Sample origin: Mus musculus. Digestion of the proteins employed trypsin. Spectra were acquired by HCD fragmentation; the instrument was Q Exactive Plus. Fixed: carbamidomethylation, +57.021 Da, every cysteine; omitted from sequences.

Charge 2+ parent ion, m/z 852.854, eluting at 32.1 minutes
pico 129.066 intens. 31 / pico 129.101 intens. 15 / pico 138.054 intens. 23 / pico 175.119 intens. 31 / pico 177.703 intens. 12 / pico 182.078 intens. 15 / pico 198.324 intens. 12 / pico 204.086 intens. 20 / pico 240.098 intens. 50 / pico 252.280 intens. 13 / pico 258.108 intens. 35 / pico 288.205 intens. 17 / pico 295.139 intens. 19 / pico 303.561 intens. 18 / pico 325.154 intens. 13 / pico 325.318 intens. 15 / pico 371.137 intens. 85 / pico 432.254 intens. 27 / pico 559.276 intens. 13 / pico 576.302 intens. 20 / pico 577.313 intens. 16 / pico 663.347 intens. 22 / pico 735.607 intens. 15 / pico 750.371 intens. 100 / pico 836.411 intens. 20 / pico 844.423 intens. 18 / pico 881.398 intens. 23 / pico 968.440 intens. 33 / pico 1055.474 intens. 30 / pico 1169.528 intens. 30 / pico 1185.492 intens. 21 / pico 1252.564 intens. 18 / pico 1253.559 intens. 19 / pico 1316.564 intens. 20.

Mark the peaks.
175.119	y1
288.205	y2
432.254	y4
576.302	y6
663.347	y7
750.371	y8
881.398	y9
968.440	y10
1055.474	y11
1169.528	y12
1316.564	y13
258.108	b2
559.276	y6-NH3
240.098	b2-H2O
371.137	b3-H2O

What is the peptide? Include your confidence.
{"EQMM[Oxidation]NSSMSSGSGSLR": 0.99}

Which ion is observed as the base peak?
m/z 750.371 is identified as y8, representing the last 8 residues (SSGSGSLR), charge 1+.

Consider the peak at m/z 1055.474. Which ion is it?
mz=1055.474; ion=y11; description=the last 11 residues (SSMSSGSGSLR), charge 1+

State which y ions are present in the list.
y1, y2, y4, y6, y7, y8, y9, y10, y11, y12 and y13.